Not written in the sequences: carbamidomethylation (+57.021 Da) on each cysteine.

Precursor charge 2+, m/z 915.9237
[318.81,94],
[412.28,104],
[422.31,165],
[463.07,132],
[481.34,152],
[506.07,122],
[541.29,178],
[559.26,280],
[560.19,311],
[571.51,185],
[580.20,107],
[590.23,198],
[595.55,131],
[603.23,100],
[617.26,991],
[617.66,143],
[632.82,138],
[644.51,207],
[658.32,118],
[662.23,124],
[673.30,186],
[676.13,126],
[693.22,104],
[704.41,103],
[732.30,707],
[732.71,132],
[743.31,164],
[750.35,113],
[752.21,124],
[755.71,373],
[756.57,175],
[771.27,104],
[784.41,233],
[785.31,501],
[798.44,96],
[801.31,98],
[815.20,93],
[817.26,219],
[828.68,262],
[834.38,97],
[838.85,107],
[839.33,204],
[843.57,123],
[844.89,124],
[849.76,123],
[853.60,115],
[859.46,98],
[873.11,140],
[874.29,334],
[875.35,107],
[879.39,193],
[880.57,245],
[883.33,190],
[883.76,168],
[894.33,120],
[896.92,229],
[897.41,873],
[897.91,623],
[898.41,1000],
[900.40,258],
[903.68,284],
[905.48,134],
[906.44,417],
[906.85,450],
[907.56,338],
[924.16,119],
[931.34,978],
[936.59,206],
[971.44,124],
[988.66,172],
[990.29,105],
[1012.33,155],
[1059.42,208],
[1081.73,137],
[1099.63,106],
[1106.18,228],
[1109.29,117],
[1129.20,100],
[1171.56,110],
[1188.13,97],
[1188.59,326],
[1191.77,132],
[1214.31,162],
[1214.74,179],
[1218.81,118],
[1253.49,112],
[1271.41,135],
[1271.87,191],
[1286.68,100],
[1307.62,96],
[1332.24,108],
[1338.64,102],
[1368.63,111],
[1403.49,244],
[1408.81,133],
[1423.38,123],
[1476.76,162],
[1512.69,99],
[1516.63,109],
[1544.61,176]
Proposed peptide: SLNLSQEQAQDGPGSGSR (prob. 99%)
Theoretical neutral mass: 1829.8504 Da
Bond coverage: 11 of 17
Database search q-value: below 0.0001
Protein: Retinoblastoma-associated protein A-box domain-containing protein (AB1Y20_019996, A0AB34JTV3)
Position in protein: 802-819
Observed mass: 1829.833 Da
Peak identities: y5 (463.07), y6 (560.19), y7 (617.26), y8 (732.30), b8-17 (883.33), b8 (900.40), precursor-18^2 (906.85), y10 (931.34), b9 (971.44), y11 (1059.42), b10 (1099.63), y12 (1188.59), b12-18 (1253.49), b13 (1368.63), y14 (1403.49), b15 (1512.69), y15 (1516.63)

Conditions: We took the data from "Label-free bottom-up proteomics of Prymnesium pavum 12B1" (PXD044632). The sample was taken from Prymnesium parvum. Sample details: strain: 12B1; material: lyophilized cell pellet; extract: tryptic peptides (urea/SDS lysate). The protease used was trypsin. Acquired on Orbitrap Fusion with CID. Fragments were measured at unit resolution, so match them within 0.5 m/z.